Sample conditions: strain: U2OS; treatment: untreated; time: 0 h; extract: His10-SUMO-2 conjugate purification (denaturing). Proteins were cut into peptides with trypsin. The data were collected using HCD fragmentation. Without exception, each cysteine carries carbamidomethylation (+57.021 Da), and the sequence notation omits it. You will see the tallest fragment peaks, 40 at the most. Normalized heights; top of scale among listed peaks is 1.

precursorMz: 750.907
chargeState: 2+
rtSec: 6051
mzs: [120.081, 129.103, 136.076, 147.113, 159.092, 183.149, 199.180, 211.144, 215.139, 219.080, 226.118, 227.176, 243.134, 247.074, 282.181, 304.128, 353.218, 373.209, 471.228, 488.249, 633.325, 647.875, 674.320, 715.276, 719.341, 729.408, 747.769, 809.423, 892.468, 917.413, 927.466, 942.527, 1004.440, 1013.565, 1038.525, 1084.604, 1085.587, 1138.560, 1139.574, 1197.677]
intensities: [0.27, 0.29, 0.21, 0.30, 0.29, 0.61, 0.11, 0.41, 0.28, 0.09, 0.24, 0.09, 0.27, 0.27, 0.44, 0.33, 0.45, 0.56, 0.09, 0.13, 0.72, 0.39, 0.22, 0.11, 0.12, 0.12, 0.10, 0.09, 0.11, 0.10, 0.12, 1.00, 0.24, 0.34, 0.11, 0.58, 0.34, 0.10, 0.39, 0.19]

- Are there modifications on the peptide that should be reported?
  Modified: yes (carbamylation on the N-terminus).

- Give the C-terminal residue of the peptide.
  It is lysine (K).

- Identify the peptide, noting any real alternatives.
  {"(carb)-YPIAAPLVPYPEK": "secure"}

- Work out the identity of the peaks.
  129.103: y1-H2O
136.076: immonium Y
147.113: y1
183.149: internal PI-CO
211.144: internal PI
282.181: internal PIA
304.128: b2
353.218: internal PIAA
373.209: y3
488.249: b4
633.325: y5
647.875: y12++
942.527: y8
1013.565: y9
1084.604: y10
1197.677: y11

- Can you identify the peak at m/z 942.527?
  m/z 942.527, ion y8, the last 8 residues (PLVPYPEK), charge 1+.

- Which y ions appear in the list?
  y1, y3, y5, y8, y9, y10, y11 and y12.

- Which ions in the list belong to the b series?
  b2 and b4.

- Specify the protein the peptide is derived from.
  Zinc finger protein 597 (ZNF597, Q96LX8), residues 80 to 92.